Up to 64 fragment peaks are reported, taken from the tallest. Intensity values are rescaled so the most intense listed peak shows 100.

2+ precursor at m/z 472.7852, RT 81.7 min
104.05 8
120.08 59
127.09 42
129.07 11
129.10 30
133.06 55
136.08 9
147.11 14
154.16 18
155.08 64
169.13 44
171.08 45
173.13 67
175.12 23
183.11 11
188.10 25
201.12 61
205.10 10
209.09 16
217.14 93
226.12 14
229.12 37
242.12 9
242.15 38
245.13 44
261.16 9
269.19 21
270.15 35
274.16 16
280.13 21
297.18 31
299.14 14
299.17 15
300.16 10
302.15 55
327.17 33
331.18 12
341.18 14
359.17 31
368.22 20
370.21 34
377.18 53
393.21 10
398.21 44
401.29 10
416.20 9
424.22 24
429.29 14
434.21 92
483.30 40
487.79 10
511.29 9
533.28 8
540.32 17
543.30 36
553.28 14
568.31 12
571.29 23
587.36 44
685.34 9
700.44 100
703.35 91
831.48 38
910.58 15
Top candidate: IMLGEILR, 0.98
Precursor mass error: +3.6 ppm | Cleavages seen: 5 of 7 | Protein: DNA dC->dU-editing enzyme APOBEC-3G (APOBEC3G, Q9HC16) | Location: 187-194 | Protein's organism: Homo sapiens | Neutral mass: 943.556 Da | Specificity: one end was not made by the enzyme
Interpreted peaks: y1 (175.12), y3 (401.29), y5 (587.36), y6 (700.44), y7 (831.48), b2 (245.13), a2 (217.14), immonium M (104.05)

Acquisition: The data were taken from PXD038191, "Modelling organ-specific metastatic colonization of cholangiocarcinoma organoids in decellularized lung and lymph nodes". Organism: Homo sapiens. Sample details: material: decellularized lung tissue. The protein sample was treated with trypsin for digestion. Instrument = Orbitrap Fusion Lumos; fragmentation = HCD.